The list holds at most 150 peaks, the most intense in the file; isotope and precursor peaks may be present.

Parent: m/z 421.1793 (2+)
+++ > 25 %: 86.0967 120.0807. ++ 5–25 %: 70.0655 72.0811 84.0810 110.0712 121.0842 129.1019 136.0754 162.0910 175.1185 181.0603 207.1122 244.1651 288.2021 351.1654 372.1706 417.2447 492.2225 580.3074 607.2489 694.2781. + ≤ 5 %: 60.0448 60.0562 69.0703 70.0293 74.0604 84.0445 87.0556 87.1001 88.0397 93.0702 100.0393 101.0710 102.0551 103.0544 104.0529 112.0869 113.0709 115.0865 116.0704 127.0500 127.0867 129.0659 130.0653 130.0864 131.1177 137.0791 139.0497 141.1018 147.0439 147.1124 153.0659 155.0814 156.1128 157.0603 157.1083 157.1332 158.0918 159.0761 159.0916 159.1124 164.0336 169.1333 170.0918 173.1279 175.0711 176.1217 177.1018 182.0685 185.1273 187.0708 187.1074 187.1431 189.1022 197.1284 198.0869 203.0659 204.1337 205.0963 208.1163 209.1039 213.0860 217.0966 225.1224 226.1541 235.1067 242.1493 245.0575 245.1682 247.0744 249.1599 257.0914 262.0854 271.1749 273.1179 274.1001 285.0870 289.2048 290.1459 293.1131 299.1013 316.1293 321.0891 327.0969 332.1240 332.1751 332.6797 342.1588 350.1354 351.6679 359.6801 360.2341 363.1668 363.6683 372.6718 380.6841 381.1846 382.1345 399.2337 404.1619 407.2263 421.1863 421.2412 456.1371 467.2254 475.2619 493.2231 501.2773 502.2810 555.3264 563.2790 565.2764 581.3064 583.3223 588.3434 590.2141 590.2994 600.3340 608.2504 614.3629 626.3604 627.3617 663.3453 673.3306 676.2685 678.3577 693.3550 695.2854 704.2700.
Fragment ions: imm(S) (60.0448), imm(D) (88.0397), imm(M) (104.0529), imm(R-NH3) (112.0869), imm(F) (120.0807), imm(F) iso1 (121.0842), y1-H2O+ (157.1083), y1-NH3+ (158.0918), internal-DA-CO (159.0761), internal-SD-CO (175.0711), y1+ (175.1185), y1+ iso1 (176.1217), internal-DA (187.0708), internal-SD (203.0659), a2+ (207.1122), a2+ iso1 (208.1163), b2-H2O+ (217.0966), b2+ (235.1067), internal-MD (247.0744), y2-NH3+ (273.1179), internal-SDA (274.1001), y2+ (290.1459), b3-H2O+ (332.1240), b3+ (350.1354), y3-NH3+ (404.1619), y4+ (492.2225), y4+ iso1 (493.2231), y5+ (607.2489), y5+ iso1 (608.2504), y6-H2O+ (676.2685), y6+ (694.2781), y6+ iso1 (695.2854)
Putative peptide: FSDAMDR
ID confidence: 99%
Modified residues: none
Elemental formula: C34H52N10O13S
Precursor mass error: +0.5 ppm
Matched intensity: 44%
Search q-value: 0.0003
Protein: DUOX (MEDL_49121, A0A8S3TS27)
Protein positions: 242-248
Species: Mytilus edulis
Measured neutral mass: 840.344 Da
Order not fixed by the main ion series: A4-M5

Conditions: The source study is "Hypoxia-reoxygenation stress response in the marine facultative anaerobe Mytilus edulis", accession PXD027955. Biological source: Mytilus edulis. Recorded for this sample: material: digestive gland mitochondria; extract: phosphoprotein enrichment; treatment: hypoxia-reoxygenation (10 min anoxia, 15 min reoxygenation). Digestion enzyme: trypsin. The spectra were recorded on Q Exactive.